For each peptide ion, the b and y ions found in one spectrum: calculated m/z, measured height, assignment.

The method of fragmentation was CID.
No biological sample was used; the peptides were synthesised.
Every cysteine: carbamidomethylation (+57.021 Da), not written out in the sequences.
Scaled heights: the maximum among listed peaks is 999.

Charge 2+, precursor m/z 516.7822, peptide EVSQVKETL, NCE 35
229.118 109 b2
233.150 132 y2
245.647 1 y4²⁺
295.181 1 y5²⁺
316.150 16 b3
336.190 1 b6²⁺
359.211 95 y6²⁺
362.192 37 y3
402.727 243 y7²⁺
444.209 51 b4
451.235 143 b8²⁺
452.261 46 y8²⁺
490.287 999 y4
543.277 142 b5
589.356 373 y5
671.372 22 b6
717.414 72 y6
800.415 92 b7
804.446 459 y7
901.463 198 b8
903.515 4 y8

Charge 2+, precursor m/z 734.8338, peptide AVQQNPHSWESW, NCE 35
205.097 2 y1
292.129 377 y2
299.171 136 b3
388.196 6 b7²⁺
416.175 18 y6²⁺
421.172 57 y3
427.230 92 b4
541.273 347 b5
585.752 30 y9²⁺
589.273 95 b10²⁺
607.251 81 y4
632.789 770 b11²⁺
638.326 36 b6
649.781 999 y10²⁺
694.283 176 y5
699.315 110 y11²⁺
775.385 108 b7
831.342 141 y6
862.417 82 b8
928.395 861 y7
1042.438 378 y8
1048.496 180 b9
1170.496 245 y9
1177.538 630 b10
1264.571 177 b11
1298.555 56 y10

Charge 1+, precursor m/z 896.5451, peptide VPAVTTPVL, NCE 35
268.166 183 b3
328.223 248 y3
367.234 164 b4
429.271 186 y4
468.282 160 b5
530.318 116 y5
569.329 999 b6
629.387 78 y6
666.382 88 b7
700.424 22 y7
765.451 998 b8
797.477 100 y8

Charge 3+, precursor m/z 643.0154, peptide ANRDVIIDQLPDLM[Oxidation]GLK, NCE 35
186.087 1 b2
229.111 8 b4²⁺
232.631 1 y4²⁺
260.197 6 y2
278.646 1 b5²⁺
289.173 2 y5²⁺
317.218 14 y3
335.188 3 b6²⁺
342.188 7 b3
346.686 5 y6²⁺
391.730 19 b7²⁺
395.212 257 y7²⁺
449.243 43 b8²⁺
451.754 100 y8²⁺
457.215 32 b4
464.254 36 y4
513.272 323 b9²⁺
515.784 25 y9²⁺
556.284 260 b5
569.814 565 b10²⁺
573.297 30 y10²⁺
577.338 44 y5
618.341 57 b11²⁺
629.839 78 y11²⁺
669.368 69 b6
675.854 17 b12²⁺
686.381 15 y12²⁺
692.365 45 y6
732.396 31 b13²⁺
735.915 13 y13²⁺
782.452 61 b7
789.417 999 y7
793.429 9 y14²⁺
805.914 50 b14²⁺
834.425 82 b15²⁺
871.479 10 y15²⁺
890.967 87 b16²⁺
897.479 37 b8
902.502 96 y8
928.501 12 y16²⁺
1025.537 115 b9
1030.560 14 y9
1138.621 99 b10
1145.587 11 y10
1258.671 2 y11
1371.755 1 y12

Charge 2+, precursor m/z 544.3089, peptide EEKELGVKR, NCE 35
175.119 225 y1
230.156 28 y4²⁺
259.092 22 b2
303.214 116 y2
315.161 66 b5²⁺
351.219 45 y6²⁺
387.187 310 b3
393.206 31 b7²⁺
402.282 514 y3
415.266 97 y7²⁺
457.253 191 b8²⁺
459.304 142 y4
516.230 999 b4
572.388 33 y5
629.314 46 b5
686.336 74 b6
701.430 96 y6
785.404 117 b7
829.525 21 y7
913.499 137 b8
958.568 205 y8